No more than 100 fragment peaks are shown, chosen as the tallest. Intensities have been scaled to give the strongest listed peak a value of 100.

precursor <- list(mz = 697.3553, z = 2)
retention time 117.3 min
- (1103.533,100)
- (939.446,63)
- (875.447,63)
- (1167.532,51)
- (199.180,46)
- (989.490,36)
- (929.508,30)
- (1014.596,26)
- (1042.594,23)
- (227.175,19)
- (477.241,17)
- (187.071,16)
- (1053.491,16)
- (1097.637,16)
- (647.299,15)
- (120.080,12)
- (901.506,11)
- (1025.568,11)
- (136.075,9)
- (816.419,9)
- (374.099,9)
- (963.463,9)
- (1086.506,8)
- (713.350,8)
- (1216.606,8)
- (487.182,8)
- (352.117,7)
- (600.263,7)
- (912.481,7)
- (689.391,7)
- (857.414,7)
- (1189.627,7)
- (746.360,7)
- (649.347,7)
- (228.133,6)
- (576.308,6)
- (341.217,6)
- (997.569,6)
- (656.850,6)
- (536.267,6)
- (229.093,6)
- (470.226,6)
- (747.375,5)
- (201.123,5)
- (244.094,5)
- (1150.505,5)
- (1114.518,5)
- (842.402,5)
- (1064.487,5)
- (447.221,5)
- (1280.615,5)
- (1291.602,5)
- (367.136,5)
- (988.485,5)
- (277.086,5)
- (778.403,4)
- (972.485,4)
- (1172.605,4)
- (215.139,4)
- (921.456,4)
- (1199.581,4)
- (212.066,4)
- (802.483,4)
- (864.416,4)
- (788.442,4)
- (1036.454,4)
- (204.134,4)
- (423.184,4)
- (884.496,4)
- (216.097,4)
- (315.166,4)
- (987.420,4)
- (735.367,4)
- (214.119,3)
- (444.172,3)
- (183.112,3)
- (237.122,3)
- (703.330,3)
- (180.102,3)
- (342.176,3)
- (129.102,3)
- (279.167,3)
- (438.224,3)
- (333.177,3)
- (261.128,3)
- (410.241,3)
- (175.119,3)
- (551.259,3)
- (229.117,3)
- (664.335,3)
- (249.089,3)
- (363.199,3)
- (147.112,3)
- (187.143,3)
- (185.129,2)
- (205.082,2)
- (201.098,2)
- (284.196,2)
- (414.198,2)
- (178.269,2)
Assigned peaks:
| m/z | ion |
|---|---|
| 187.071 | y2-H2O |
| 199.180 | a2 |
| 205.082 | y2 |
| 227.175 | b2 |
| 341.217 | b3 |
| 342.176 | LNN internal |
| 352.117 | y3 |
| 735.367 | PE(na)LLLM(ox) internal |
| 816.419 | b7 |
| 875.447 | y8-CH4SO |
| 901.506 | a8 |
| 912.481 | b8-NH3 |
| 929.508 | b8 |
| 939.446 | y8 |
| 989.490 | y9-CH4SO |
| 1014.596 | a9 |
| 1025.568 | b9-NH3 |
| 1036.454 | y9-NH3 |
| 1042.594 | b9 |
| 1053.491 | y9 |
| 1103.533 | y10-CH4SO |
| 1150.505 | y10-NH3 |
| 1167.532 | y10 |
| 1172.605 | b10-NH3 |
| 1189.627 | b10 |
| 1280.615 | y11 |
Call: LLNNPELLLM(ox)EG, carrying a sodium ion in place of a proton (+21.982 Da) at an undetermined site (90%)
Neutral mass: 1392.696 Da

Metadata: The sample was taken from Staphylococcus aureus. Cleavage enzyme: trypsin. Instrument of acquisition: Orbitrap Fusion Lumos.